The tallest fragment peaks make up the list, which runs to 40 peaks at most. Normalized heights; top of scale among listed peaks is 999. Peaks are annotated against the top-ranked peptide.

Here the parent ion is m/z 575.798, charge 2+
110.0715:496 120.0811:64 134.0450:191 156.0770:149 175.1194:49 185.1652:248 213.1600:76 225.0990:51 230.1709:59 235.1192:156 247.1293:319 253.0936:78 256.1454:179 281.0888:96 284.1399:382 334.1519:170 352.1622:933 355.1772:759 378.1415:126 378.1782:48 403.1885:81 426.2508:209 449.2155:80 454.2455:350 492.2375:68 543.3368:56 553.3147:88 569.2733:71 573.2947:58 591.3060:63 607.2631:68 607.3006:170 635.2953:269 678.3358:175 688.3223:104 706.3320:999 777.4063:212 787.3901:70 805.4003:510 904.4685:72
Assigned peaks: y1 +D 134.0450, y2 +I 247.1293, b3 +VDH 352.1622, b4 +P 449.2155, b5 +W 635.2953, b6 +A 706.3320, b7 +V 805.4003, b8 +V 904.4685, b3-H2O 334.1519, b6-H2O 688.3223, b7-H2O 787.3901, a5 607.3006, a6 678.3358, a7 777.4063, internal-VI-CO 185.1652, internal-VI 213.1600, internal-DH-CO 225.0990, internal-HP 235.1192, internal-DH 253.0936, internal-PW-CO 256.1454, internal-PW 284.1399, internal-PWA 355.1772, internal-PWAV 454.2455, internal-HPWA 492.2375, internal-PWAVV 553.3147, Imm-H 110.0715
Interpretation: VDHPWAVVID
Chance of being right: 99%
Theoretical neutral mass: 1149.5819 Da | Matched intensity: 86% | Bonds covered: 7 of 9 | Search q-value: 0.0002 | From protein: Branched-chain-amino-acid aminotransferase (Bcat, Q9VYD5) | Species: Drosophila melanogaster | Order not shown by the fragments: V1-H3

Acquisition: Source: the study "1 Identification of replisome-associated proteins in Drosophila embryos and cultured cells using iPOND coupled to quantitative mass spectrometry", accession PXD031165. The sample derives from Drosophila melanogaster. Conditions of this sample: extract: iPOND streptavidin pull-down of EdU-labelled nascent chromatin; multiplexed conditions: EdU pulse and thymidine chase replicates. Proteolysis was carried out with trypsin. The experiment used HCD for fragmentation.